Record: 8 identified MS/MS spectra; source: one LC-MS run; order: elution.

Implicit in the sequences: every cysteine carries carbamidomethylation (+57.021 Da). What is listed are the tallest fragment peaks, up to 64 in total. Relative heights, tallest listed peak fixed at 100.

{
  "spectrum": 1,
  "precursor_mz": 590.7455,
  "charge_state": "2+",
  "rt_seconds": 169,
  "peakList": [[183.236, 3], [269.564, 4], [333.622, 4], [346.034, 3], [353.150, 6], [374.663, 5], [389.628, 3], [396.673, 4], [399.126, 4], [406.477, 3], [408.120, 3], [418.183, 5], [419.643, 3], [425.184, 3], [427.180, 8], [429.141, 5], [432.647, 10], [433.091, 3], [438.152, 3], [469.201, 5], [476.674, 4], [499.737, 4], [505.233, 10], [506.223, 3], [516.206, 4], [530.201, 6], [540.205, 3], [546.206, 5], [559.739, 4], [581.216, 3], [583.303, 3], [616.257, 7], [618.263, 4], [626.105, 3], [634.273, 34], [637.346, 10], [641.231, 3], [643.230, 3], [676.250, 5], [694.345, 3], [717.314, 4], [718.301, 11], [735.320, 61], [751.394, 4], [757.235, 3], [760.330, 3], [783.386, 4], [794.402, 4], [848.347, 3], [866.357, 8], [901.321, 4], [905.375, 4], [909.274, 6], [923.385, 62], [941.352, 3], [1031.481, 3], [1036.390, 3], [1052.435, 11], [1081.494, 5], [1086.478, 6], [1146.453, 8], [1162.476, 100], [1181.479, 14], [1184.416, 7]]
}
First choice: QEGMTENESR, confident
Calculated mass: 1179.4826 Da
Matched intensity: 42%
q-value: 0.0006
Explained peaks:
429.141  b4-NH3
505.233  y4
616.257  y5-H2O
634.273  y5
676.250  b6
717.314  y6-H2O
718.301  y6-NH3
735.320  y6
848.347  y7-H2O
866.357  y7
901.321  b8-H2O
905.375  y8-H2O
923.385  y8
1052.435  y9

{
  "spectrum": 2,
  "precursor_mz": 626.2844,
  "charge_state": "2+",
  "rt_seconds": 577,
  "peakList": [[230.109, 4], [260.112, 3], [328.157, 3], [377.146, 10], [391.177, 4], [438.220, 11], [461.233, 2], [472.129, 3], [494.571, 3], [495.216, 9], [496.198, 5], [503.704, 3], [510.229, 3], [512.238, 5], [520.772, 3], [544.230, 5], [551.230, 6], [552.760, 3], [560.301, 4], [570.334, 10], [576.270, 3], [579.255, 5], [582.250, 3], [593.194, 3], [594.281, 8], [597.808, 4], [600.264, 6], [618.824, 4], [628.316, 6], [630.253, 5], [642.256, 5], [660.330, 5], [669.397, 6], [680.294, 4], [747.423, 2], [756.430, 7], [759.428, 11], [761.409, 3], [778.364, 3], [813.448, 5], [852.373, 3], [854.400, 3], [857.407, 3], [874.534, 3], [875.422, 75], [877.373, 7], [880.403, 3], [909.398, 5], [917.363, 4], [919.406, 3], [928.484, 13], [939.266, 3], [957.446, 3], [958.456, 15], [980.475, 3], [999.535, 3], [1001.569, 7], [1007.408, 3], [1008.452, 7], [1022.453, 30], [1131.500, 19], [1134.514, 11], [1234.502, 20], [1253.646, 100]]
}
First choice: TQM[+15.9949]PSMNEAVK, probable
Calculated mass: 1250.5635 Da
Matched intensity: 31%
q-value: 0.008
Explained peaks:
230.109  b2
377.146  b3
438.220  y8++
560.301  y5
594.281  parent-CH4SO++
630.253  PSMNEA internal
778.364  y7
857.407  y8-H2O
875.422  y8
958.456  y9-CH4SO
1022.453  y9

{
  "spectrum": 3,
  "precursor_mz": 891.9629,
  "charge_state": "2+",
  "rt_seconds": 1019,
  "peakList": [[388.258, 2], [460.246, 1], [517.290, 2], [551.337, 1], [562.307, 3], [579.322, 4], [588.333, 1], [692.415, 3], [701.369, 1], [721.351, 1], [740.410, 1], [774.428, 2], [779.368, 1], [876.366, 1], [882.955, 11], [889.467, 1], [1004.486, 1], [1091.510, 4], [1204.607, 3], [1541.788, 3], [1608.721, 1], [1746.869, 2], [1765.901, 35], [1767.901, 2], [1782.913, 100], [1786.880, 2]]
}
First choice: QLTHVLSDDSVAEQLK, confident
Calculated mass: 1781.9159 Da
Matched intensity: 74%
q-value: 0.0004
Explained peaks:
388.258  y3
517.290  y4
562.307  b5-NH3
579.322  b5
588.333  y5
692.415  b6
774.428  y7
882.955  parent-H2O++
889.467  y8
1004.486  y9
1091.510  y10
1204.607  y11
1541.788  y14
1782.913  parent

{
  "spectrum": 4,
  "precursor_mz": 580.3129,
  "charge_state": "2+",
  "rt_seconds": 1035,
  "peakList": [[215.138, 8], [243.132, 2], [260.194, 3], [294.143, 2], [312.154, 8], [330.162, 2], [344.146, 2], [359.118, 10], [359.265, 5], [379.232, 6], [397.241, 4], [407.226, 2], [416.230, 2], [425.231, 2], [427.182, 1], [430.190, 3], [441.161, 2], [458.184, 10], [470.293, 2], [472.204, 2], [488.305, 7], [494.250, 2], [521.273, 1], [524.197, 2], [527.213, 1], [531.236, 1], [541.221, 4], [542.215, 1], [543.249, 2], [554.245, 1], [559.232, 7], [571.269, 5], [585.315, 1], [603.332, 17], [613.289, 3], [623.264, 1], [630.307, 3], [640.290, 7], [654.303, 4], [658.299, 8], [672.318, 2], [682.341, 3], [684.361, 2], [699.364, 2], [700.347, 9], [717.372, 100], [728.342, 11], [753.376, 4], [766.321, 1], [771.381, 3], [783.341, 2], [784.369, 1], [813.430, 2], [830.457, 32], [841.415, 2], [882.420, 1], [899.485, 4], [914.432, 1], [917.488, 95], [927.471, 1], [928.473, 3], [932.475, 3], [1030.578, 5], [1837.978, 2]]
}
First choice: ELSINDEVIK, confident
Calculated mass: 1158.6132 Da
Matched intensity: 76%
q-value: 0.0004
Explained peaks:
215.138  a2
243.132  b2
260.194  y2
312.154  b3-H2O
330.162  b3
344.146  DEV internal
359.118  NDE internal
359.265  y3
425.231  b4-H2O
430.190  SIND internal
458.184  NDEV internal
470.293  y4-H2O
472.204  INDE internal
488.305  y4
585.315  y5-H2O
603.332  y5
654.303  b6-H2O
672.318  b6
699.364  y6-H2O
700.347  y6-NH3
717.372  y6
783.341  b7-H2O
813.430  y7-NH3
830.457  y7
882.420  b8-H2O
899.485  y8-H2O
917.488  y8
1030.578  y9

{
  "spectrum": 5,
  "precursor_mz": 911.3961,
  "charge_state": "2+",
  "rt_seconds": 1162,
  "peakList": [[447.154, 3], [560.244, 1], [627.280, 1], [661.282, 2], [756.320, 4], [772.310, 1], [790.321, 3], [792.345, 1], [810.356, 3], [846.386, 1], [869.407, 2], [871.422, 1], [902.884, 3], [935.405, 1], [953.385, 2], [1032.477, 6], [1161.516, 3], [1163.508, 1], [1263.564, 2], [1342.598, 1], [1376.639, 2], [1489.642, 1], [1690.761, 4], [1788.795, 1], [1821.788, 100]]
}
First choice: MAEDLTEYLEEHGER, confident
Calculated mass: 1820.7887 Da
Matched intensity: 91%
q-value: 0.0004
Explained peaks:
447.154  b4
560.244  b5
627.280  y5
661.282  b6
756.320  y6
772.310  b7-H2O
790.321  b7
810.356  y13++
869.407  y7
902.884  parent-NH3++
953.385  b8
1032.477  y8
1161.516  y9
1690.761  y14
1821.788  parent

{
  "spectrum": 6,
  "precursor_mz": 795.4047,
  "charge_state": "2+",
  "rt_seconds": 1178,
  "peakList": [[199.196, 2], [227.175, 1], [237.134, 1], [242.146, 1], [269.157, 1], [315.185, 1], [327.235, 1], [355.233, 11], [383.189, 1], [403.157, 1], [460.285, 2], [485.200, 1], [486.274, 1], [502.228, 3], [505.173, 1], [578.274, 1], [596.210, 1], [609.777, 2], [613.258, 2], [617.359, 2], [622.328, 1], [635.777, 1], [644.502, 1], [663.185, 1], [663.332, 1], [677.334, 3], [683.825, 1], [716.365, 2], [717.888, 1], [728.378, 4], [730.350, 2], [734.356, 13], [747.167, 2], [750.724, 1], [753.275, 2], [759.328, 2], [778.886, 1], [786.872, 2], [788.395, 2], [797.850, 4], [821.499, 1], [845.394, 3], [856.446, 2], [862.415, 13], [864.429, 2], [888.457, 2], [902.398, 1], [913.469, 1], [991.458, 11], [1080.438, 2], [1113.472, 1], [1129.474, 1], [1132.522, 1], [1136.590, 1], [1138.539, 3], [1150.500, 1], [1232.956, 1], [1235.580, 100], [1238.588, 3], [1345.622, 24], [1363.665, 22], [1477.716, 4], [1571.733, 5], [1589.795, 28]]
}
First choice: LLQPFEQGGCALTR, confident
Calculated mass: 1588.8032 Da
Matched intensity: 69%
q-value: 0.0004
Explained peaks:
227.175  b2
327.235  a3
355.233  b3
460.285  y4
502.228  QPFE internal
609.777  y11-NH3++
677.334  y6
730.350  y13-NH3++
734.356  y7
845.394  y8-NH3
856.446  b7
862.415  y8
913.469  b8
991.458  y9
1138.539  y10
1235.580  y11
1345.622  y12-H2O
1589.795  parent

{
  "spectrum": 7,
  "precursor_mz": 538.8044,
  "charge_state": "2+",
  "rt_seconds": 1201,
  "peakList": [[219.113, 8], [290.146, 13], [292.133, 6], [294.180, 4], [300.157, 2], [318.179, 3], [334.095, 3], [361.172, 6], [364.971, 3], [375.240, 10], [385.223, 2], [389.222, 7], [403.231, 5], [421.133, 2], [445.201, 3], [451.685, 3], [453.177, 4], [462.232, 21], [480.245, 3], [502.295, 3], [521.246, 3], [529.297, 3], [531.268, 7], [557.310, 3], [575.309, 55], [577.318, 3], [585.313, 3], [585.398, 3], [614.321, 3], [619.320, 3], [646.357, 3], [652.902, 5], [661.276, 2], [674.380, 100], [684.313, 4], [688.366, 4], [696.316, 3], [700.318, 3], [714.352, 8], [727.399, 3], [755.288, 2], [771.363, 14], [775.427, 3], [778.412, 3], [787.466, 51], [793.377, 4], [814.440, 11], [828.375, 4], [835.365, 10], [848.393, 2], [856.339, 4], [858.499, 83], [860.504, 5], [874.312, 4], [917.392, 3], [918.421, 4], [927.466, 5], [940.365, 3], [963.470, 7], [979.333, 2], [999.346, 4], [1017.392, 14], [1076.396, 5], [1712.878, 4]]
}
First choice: AFAIVITGER, confident
Calculated mass: 1075.6026 Da
Matched intensity: 61%
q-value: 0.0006
Explained peaks:
219.113  b2
290.146  b3
375.240  a4
385.223  b4-H2O
403.231  b4
445.201  y4-NH3
462.232  y4
502.295  b5
557.310  y5-H2O
575.309  y5
674.380  y6
787.466  y7
858.499  y8

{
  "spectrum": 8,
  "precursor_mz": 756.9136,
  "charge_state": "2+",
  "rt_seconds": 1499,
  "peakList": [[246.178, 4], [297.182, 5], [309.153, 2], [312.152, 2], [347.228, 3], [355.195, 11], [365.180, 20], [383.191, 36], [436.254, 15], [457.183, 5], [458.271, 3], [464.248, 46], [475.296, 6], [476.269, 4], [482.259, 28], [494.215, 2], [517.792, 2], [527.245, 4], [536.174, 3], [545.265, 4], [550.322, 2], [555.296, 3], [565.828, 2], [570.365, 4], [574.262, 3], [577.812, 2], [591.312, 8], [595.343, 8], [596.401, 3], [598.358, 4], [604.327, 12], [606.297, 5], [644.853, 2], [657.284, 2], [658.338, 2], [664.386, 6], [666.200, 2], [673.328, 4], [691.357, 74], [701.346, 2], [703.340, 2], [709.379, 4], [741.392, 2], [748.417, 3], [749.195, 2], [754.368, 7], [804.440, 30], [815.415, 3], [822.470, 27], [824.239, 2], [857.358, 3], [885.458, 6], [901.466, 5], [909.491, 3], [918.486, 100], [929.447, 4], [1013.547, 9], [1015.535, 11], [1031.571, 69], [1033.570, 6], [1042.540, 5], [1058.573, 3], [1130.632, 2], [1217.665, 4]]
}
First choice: [-17.0265]-QIASVLNISEQTVK, confident
Calculated mass: 1511.8195 Da
Matched intensity: 74%
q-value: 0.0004
Explained peaks:
246.178  y2
347.228  y3
355.195  a4
365.180  b4-H2O
383.191  b4
464.248  b5-H2O
482.259  b5
565.828  y10++
595.343  b6
604.327  y5
644.853  y12++
691.357  y6
709.379  b7
804.440  y7
822.470  b8
901.466  y8-NH3
909.491  b9
918.486  y8
1013.547  y9-H2O
1031.571  y9
1130.632  y10
1217.665  y11

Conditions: Proteolytic enzyme: trypsin. The instrument in this experiment was timsTOF Pro.